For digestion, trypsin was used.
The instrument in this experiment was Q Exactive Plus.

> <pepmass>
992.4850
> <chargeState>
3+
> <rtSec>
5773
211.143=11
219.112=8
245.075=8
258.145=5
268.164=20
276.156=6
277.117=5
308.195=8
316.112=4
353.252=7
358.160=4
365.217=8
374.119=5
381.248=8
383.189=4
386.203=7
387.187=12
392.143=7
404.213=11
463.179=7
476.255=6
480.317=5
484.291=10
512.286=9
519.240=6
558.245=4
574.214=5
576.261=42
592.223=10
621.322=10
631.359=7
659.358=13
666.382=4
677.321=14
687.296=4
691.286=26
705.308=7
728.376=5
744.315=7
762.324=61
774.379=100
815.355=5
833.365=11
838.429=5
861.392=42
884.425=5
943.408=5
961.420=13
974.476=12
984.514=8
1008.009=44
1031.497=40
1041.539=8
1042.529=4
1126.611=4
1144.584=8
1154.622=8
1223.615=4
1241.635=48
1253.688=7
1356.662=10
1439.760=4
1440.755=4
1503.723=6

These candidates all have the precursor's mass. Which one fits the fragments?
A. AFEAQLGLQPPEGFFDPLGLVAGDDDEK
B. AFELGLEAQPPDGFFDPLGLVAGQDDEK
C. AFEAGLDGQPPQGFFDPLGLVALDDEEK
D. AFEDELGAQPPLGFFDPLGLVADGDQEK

AFEDELGAQPPLGFFDPLGLVADGDQEK, listed as D. The matched b and y ions number 2 for A, 12 for B, 2 for C and 21 for D.

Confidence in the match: high, 99%
Peak assignments: b7 762.324, y12 1241.635, y19²⁺ 1008.009, y8 861.392, y5 576.261, y10 1031.497, y6 691.286, int PLG 268.164, b9 961.420, int PPLGFF 659.358, y9 974.476, y3-NH3 387.187, y3 404.213, int PL 211.143, b8 833.365, b5 592.223, y13 1356.662, y12²⁺ 621.322, int PPLGF 512.286, int PLGL 381.248, y11 1144.584, int PPL 308.195, int PPLG 365.217, int ED 245.075, b2 219.112, b4 463.179, int FED 392.143, b6 705.308, b7-H2O 744.315, y3-H2O 386.203, y14 1503.723, y4 519.240, y2 276.156, b9-H2O 943.408, y2-H2O 258.145, b8-H2O 815.355, b5-H2O 574.214, int FE 277.117, int EDE 374.119, int PLGLV 480.317, int DEL 358.160, b6-H2O 687.296, y5-H2O 558.245, y12-H2O 1223.615, int DPLG 383.189